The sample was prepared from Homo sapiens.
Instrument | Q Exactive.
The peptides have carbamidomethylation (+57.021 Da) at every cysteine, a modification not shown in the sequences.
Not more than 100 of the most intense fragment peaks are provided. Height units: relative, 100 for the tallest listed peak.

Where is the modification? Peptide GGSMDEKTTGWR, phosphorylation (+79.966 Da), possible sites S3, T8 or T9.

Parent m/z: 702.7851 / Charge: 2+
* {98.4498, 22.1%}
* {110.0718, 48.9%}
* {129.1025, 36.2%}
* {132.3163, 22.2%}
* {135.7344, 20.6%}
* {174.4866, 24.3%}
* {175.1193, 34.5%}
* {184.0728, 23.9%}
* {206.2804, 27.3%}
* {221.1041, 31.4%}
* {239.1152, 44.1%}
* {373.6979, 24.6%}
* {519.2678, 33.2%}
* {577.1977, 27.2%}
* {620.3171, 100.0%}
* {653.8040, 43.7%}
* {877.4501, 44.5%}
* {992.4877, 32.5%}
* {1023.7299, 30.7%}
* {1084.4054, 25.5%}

The site turns out to be S3: GGS[Phospho]MDEKTTGWR. Placement on S3 fits y5 at 620.3171, y7 at 877.4501 and y8 at 992.4877; placement on T8 does not. y4 at 519.2678, y5 at 620.3171 and y7 at 877.4501 can be explained by S3 but not by T9.

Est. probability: 99%
Peak assignments: 175.1193: y1, 184.0728: b3-H3PO4, 519.2678: y4, 620.3171: y5, 653.8040: precursor-H3PO4 2+, 877.4501: y7, 992.4877: y8